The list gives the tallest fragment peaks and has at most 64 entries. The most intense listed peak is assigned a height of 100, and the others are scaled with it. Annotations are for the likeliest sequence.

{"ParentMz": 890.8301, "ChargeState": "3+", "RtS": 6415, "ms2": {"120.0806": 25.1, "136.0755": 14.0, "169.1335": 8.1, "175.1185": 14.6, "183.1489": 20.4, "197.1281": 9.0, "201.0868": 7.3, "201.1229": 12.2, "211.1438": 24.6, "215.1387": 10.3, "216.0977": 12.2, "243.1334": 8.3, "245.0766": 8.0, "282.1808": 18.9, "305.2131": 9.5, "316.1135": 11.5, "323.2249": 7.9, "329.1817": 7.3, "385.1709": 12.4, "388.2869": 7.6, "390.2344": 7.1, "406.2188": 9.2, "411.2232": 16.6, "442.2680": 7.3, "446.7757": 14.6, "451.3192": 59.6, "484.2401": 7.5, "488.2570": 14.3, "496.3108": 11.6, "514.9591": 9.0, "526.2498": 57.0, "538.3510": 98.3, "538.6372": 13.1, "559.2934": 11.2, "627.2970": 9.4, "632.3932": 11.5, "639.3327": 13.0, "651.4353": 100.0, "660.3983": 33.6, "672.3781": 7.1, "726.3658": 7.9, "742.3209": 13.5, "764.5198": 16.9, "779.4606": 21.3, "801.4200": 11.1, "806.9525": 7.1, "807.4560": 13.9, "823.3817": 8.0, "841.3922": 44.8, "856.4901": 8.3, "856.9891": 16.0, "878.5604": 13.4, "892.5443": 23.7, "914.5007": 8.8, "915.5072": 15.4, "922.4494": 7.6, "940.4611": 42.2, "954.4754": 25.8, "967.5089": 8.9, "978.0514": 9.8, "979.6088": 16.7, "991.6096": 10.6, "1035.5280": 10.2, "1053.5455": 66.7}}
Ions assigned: {"451.32": "y1", "538.35": "y2", "651.44": "y3", "764.52": "y4", "878.56": "y5", "979.61": "y6", "197.13": "b2", "484.24": "b5", "726.37": "b7", "841.39": "b8", "940.46": "b9", "1053.55": "b10", "823.38": "b8-H2O", "922.45": "b9-H2O", "1035.53": "b10-H2O", "169.13": "a2", "183.15": "int LP-CO", "201.09": "int AE", "201.12": "int LS", "211.14": "int LP", "215.14": "int IT", "216.10": "int TN", "243.13": "int LE", "245.08": "int ED", "282.18": "int PLA", "316.11": "int AED", "329.18": "int ITN", "385.17": "int PTAD", "411.22": "int PLAE", "442.27": "int ITNI", "526.25": "int PLAED", "627.30": "int PTADLE", "639.33": "int PLAEDI", "305.21": "cleaved tag"}
Proposed peptides: {"VPTADLEDVLPLAEDITNILSK[TMTpro]": "99%"}
Mods: a TMTpro tag on K22
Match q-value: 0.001
Source protein: Vitamin D-binding protein (GC, P02774)
Residues whose order the peaks leave open: V1-P2, T3-D5, L6-E7, P11-I16

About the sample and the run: Species sampled: Homo sapiens. Proteolytic enzyme: trypsin. The fragmentation method was HCD, and the measurements were made on Orbitrap Exploris 480.